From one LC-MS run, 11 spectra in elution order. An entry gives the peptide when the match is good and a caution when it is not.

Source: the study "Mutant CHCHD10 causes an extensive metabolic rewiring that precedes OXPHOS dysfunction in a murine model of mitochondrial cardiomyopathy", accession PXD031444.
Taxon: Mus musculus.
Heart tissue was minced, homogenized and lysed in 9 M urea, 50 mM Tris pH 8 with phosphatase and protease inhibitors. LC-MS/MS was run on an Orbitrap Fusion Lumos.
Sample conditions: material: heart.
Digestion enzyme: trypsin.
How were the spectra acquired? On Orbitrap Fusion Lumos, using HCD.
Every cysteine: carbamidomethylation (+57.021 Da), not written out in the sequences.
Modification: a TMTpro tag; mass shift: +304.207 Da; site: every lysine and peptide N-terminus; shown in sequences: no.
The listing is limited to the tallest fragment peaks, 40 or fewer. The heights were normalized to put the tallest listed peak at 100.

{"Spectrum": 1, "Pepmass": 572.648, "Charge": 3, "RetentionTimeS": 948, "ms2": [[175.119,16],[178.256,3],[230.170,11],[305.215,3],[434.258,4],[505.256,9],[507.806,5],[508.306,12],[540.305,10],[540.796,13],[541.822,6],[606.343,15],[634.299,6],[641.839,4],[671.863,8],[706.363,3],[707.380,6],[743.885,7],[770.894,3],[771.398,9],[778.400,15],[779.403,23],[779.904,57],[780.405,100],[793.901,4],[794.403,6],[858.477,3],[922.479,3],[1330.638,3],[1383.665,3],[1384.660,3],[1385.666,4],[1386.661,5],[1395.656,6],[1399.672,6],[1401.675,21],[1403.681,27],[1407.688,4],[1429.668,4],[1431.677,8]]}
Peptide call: EKSEEMAQR (0.99)
Cleavages seen: 6 of 8; Stretches of unproven order: K2-E4
Peak identities: 175.12 y_1; 305.22 cleaved tag; 434.26 b_1; 505.26 y_4; 541.82 b_4 2+; 606.34 b_5 2+; 634.30 y_5; 641.84 y_8 2+; 671.86 b_6 2+; 707.38 b_7 2+

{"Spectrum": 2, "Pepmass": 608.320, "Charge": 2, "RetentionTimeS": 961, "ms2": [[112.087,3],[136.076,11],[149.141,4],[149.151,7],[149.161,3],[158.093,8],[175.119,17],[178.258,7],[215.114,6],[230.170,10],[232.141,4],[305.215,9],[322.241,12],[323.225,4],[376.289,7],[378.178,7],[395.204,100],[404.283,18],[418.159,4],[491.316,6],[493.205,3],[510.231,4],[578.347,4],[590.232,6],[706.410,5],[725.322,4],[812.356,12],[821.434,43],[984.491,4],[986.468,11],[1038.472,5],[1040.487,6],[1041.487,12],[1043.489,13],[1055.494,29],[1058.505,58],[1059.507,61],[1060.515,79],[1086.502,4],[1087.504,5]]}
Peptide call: VSSQDYGR (0.99)
Cleavages seen: 7 of 7; Protein match: Spectrin alpha chain, erythrocytic 1 (Spta1, P08032); Taxon: Mus musculus; Stretches of unproven order: none
Peak identities: 112.09 imm. R-NH3; 136.08 imm. Y; 158.09 y_1-NH3; 175.12 y_1; 215.11 y_2-NH3; 232.14 y_2; 305.22 cleaved tag; 376.29 a_1; 378.18 y_3-NH3; 395.20 y_3; 404.28 b_1; 418.16 internal SSQD; 491.32 b_2; 493.21 y_4-NH3; 510.23 y_4; 578.35 b_3; 706.41 b_4; 725.32 y_6; 812.36 y_7; 821.43 b_5; 984.49 b_6

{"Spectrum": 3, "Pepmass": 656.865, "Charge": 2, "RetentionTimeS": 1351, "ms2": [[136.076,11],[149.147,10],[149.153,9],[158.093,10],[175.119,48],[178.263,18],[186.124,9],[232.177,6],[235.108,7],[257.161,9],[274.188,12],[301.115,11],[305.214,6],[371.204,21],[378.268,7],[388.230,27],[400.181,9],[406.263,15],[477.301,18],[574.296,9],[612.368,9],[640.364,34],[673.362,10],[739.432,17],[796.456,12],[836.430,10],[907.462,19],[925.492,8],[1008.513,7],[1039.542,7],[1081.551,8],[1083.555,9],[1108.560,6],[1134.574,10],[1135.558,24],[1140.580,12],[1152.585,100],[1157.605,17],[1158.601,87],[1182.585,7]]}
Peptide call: TAYVGENVR (0.99)
Cleavages seen: 8 of 8; Protein match: Titin (Ttn, A2ASS6); Taxon: Mus musculus; Stretches of unproven order: none
Peak identities: 136.08 imm. Y; 158.09 y_1-NH3; 175.12 y_1; 235.11 internal AY; 257.16 y_2-NH3; 274.19 y_2; 301.12 internal GEN; 305.21 cleaved tag; 371.20 y_3-NH3; 378.27 a_1; 388.23 y_3; 400.18 internal VGEN; 406.26 b_1; 477.30 b_2; 574.30 y_5; 612.37 a_3; 640.36 b_3; 673.36 y_6; 739.43 b_4; 796.46 b_5; 836.43 y_7; 907.46 y_8; 925.49 b_6; 1039.54 b_7

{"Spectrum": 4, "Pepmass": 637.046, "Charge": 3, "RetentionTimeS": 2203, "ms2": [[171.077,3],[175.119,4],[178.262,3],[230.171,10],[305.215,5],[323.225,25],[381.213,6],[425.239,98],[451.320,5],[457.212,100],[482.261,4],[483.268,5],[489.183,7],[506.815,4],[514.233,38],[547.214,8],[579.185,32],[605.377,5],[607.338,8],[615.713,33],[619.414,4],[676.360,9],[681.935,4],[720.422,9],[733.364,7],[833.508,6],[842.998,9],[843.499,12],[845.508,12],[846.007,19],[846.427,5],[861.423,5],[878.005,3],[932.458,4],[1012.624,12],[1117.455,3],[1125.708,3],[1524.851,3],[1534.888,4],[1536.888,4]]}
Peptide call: SSGALLPKPQM(ox)R (0.90)
Cleavages seen: 5 of 11; Protein match: Cytochrome c oxidase subunit 6C (Cox6c, Q9CPQ1); Taxon: Mus musculus; Stretches of unproven order: S1-A4, P7-K8, P9-M11
Peak identities: 175.12 y_1; 305.22 cleaved tag; 483.27 y_4-CH4SO; 607.34 b_4; 615.71 precursor-CH4SO 3+; 681.94 b_8 2+; 720.42 b_5; 833.51 b_6; 1012.62 y_6-CH4SO; 1125.71 y_7-CH4SO

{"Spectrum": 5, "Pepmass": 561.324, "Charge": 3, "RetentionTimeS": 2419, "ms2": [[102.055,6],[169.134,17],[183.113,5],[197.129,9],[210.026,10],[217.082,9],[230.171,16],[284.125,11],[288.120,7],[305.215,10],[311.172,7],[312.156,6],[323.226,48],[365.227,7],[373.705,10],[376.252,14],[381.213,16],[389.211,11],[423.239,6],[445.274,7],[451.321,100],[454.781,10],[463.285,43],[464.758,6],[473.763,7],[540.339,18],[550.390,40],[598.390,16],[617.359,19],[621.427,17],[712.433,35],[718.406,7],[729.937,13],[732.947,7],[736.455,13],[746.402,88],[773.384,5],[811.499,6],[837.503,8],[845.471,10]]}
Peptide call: ASPGEVTDAVK (0.99)
Cleavages seen: 9 of 10; Protein match: 1,5-anhydro-D-fructose reductase (Akr1e2, Q9DCT1); Taxon: Mus musculus; Stretches of unproven order: P3-G4
Peak identities: 102.06 imm. E; 217.08 internal TD; 284.13 internal PGE; 288.12 internal TDA; 305.22 cleaved tag; 376.25 b_1; 445.27 b_2-H2O; 451.32 y_1; 463.29 b_2; 550.39 y_2; 617.36 b_4; 621.43 y_3; 718.41 a_5; 736.46 y_4; 746.40 b_5; 837.50 y_5; 845.47 b_6

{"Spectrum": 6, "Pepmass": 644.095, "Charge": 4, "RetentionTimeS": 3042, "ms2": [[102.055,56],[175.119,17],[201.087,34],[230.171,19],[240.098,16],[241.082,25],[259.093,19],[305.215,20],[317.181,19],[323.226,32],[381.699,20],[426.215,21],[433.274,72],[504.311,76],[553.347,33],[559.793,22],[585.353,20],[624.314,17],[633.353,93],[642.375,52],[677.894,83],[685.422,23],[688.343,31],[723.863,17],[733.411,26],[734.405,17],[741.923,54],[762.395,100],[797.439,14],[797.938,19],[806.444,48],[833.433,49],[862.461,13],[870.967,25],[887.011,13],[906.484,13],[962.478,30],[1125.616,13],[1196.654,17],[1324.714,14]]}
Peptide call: QAEEAEEQANTNLSKFR (0.99)
Cleavages seen: 11 of 16; Stretches of unproven order: T11-F16
Peak identities: 102.06 imm. E; 175.12 y_1; 201.09 internal AE; 241.08 internal EE-H2O; 259.09 internal EE; 305.22 cleaved tag; 433.27 b_1; 504.31 b_2; 585.35 y_7 2+; 633.35 b_3; 642.38 y_8 2+; 677.89 y_9 2+; 733.41 y_10-NH3 2+; 734.41 a_4; 741.92 y_10 2+; 762.40 b_4; 797.44 y_11-H2O 2+; 797.94 y_11-NH3 2+; 806.44 y_11 2+; 833.43 b_5; 870.97 y_12 2+; 906.48 y_13 2+; 962.48 b_6

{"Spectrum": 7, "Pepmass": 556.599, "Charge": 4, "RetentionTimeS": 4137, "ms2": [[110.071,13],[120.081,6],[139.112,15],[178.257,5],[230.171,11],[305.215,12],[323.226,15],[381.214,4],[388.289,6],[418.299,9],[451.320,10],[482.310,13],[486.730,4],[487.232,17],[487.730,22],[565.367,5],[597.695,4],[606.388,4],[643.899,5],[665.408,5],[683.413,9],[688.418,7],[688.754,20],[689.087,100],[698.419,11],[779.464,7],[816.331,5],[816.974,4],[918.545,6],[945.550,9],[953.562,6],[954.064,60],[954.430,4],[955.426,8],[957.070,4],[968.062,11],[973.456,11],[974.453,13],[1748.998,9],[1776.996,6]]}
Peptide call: LFVDKIREYK (0.90)
Cleavages seen: 5 of 9; Stretches of unproven order: V3-D4, I6-Y9
Peak identities: 120.08 imm. F; 305.22 cleaved tag; 418.30 b_1; 451.32 y_1; 482.31 y_6 3+; 565.37 b_2; 606.39 b_5 2+; 779.46 b_4

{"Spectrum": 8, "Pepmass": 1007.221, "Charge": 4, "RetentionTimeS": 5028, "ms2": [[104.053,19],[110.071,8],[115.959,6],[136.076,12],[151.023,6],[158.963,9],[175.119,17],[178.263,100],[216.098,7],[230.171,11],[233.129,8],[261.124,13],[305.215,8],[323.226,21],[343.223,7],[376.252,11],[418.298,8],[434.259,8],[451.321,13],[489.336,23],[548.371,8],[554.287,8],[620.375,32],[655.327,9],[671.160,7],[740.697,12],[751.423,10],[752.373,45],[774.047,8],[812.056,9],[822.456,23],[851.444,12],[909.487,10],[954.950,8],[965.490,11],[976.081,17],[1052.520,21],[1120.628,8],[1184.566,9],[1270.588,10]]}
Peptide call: AIMMASQSLM(ox)CGHQDVMVAGGMESMSNVPYVMSR (0.30); alternatively AIMMASQSLMCGHQDVM(ox)VAGGMESMSNVPYVMSR (0.30); alternatively AIMMASQSLMCGHQDVMVAGGM(ox)ESMSNVPYVMSR (0.25)
Protein match: Acetyl-CoA acetyltransferase, mitochondrial (Acat1, Q8QZT1); Taxon: Mus musculus
Peak identities, assuming the first: 104.05 imm. M; 110.07 imm. H; 136.08 imm. Y; 175.12 y_1; 216.10 internal SQ; 261.12 internal LM(ox); 305.22 cleaved tag; 376.25 b_1; 489.34 b_2; 620.38 b_3; 655.33 y_5; 751.42 b_4; 752.37 y_6; 822.46 b_5; 851.44 y_7; 909.49 b_6; 965.49 y_8; 1052.52 y_9; 1270.59 y_11

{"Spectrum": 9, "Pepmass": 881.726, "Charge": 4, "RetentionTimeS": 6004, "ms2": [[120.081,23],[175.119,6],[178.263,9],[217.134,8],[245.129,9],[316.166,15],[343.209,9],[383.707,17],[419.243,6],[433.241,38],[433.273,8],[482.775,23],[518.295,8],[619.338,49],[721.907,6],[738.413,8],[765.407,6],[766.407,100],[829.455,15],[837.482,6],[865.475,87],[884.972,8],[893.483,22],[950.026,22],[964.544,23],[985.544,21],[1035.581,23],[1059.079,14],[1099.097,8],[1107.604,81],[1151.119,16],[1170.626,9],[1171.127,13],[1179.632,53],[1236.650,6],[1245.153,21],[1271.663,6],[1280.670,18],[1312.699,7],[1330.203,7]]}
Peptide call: QGEFVVAMGSPFALQNTITSGIVSSAQRPAR (0.99)
Cleavages seen: 17 of 30; Protein match: Serine protease HTRA2, mitochondrial (Htra2, Q9JIY5); Taxon: Mus musculus; Stretches of unproven order: G2-E3, N16-T17, I18-R28, P29-A30
Peak identities: 120.08 imm. F; 175.12 y_1; 217.13 internal PF-CO; 245.13 internal PF; 316.17 internal PFA; 343.21 y_3; 433.27 b_1; 619.34 b_3; 721.91 y_14 2+; 738.41 a_4; 766.41 b_4; 829.46 y_16 2+; 837.48 a_5; 865.48 b_5; 884.97 y_17-NH3 2+; 893.48 y_17 2+; 950.03 y_18 2+; 964.54 b_6; 985.54 y_19 2+; 1035.58 b_7; 1059.08 y_20 2+; 1099.10 y_21-NH3 2+; 1107.60 y_21 2+; 1151.12 y_22 2+; 1170.63 y_23-H2O 2+; 1171.13 y_23-NH3 2+; 1179.63 y_23 2+; 1236.65 y_24-NH3 2+; 1245.15 y_24 2+; 1271.66 y_25-H2O 2+; 1280.67 y_25 2+; 1312.70 y_13-NH3; 1330.20 y_26 2+

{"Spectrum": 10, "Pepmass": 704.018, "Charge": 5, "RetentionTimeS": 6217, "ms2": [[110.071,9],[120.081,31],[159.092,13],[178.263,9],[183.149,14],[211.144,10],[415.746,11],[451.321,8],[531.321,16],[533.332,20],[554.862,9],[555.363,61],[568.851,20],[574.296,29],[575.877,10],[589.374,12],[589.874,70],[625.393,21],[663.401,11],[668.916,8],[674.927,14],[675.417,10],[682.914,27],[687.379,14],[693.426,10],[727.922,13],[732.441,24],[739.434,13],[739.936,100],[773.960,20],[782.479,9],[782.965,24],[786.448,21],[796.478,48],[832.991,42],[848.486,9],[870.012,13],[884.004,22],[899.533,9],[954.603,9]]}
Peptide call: AKAEGLWNLFLPLETDPEKK (0.99)
Cleavages seen: 11 of 19; Stretches of unproven order: A1-G5, P12-L13, T15-D16, P17-K19
Peak identities: 120.08 imm. F; 159.09 imm. W; 183.15 internal LP-CO; 211.14 internal LP; 451.32 y_1; 533.33 b_5 2+; 555.36 y_4 2+; 589.87 b_6 2+; 663.40 y_6 2+; 682.91 b_7 2+; 727.92 y_7 2+; 739.94 b_8 2+; 796.48 b_9 2+; 832.99 y_9 2+; 870.01 b_10 2+

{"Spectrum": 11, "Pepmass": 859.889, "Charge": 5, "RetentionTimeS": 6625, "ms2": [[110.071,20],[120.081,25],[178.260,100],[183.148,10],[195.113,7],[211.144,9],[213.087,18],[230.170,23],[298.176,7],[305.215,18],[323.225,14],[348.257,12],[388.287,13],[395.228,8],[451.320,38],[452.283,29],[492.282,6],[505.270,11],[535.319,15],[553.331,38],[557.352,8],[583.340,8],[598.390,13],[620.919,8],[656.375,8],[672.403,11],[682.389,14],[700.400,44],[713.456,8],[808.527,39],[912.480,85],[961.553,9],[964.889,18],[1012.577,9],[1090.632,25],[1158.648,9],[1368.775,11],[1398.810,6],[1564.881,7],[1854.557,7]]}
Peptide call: FTFPDPPPLSPPVLGLHGVTFGYEGQKPLFK (0.90)
Cleavages seen: 12 of 30; Protein match: ATP-binding cassette sub-family F member 1 (Abcf1, Q6P542); Taxon: Mus musculus; Stretches of unproven order: P4-D5, P6-S10, P11-L16, H17-T20, F21-E24, G25-Q26, P28-L29
Peak identities: 110.07 imm. H; 120.08 imm. F; 183.15 internal PL-CO; 195.11 internal PP; 211.14 internal PL; 213.09 internal PD; 298.18 internal PLS; 305.22 cleaved tag; 395.23 internal PPLS; 451.32 y_1; 452.28 b_1; 492.28 internal PPPLS; 535.32 b_2-H2O; 553.33 b_2; 598.39 y_2; 620.92 y_5 2+; 672.40 a_3; 682.39 b_3-H2O; 700.40 b_3; 713.46 y_7 2+; 808.53 y_4; 912.48 b_5; 961.55 y_11 2+; 964.89 y_21 3+; 1158.65 y_15 2+